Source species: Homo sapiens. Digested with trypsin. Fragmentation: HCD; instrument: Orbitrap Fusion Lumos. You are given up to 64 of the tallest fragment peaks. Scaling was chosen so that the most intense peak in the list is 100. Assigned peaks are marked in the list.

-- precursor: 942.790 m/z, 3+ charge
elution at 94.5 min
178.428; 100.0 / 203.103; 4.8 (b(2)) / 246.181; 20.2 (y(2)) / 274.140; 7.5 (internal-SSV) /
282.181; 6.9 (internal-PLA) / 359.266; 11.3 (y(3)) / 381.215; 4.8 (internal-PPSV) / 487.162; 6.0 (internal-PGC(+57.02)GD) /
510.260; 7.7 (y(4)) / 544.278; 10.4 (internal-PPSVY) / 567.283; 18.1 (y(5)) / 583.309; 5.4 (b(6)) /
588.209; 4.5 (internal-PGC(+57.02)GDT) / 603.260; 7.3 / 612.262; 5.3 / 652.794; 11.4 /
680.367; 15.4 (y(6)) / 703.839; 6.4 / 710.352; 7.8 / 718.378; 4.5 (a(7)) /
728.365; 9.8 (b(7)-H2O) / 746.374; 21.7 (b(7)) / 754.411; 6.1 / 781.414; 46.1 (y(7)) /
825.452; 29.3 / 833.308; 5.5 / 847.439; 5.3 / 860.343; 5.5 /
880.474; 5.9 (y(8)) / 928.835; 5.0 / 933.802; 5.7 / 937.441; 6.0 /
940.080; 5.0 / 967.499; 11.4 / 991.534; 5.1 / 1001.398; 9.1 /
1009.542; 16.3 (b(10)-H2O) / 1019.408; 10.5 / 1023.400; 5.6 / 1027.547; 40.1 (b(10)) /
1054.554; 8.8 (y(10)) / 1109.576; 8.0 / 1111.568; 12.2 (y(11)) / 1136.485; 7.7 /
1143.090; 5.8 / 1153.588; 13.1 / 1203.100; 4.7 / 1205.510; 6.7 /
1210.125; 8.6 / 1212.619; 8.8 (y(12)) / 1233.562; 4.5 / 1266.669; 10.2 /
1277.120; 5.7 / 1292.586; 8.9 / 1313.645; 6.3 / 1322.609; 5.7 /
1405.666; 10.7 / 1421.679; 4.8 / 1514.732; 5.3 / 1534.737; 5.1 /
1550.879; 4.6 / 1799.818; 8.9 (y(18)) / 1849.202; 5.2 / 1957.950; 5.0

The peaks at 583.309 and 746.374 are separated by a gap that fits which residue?
Between the peaks lies a gap of 163.065, matching tyrosine (Y), for which the residue mass is 163.063.

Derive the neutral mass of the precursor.
Neutral mass: 2825.348 Da; formula: (m/z − 1.00728) × 3.

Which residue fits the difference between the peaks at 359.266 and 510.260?
A residue mass of 150.994, that of cysteine (C) with trioxidation, matches the observed gap of 150.994.

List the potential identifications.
{"TTPPSVYPLAPGC(+57.02)GDTTGSSVTLGC(+47.98)LVK": "90%"}

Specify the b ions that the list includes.
b2, b6, b7 and b10.

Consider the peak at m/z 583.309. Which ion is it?
m/z 583.309: b(6), the first 6 residues (TTPPSV), charge 1+.

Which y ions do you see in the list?
y2, y3, y4, y5, y6, y7, y8, y10, y11, y12 and y18.

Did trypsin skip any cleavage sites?
No, none.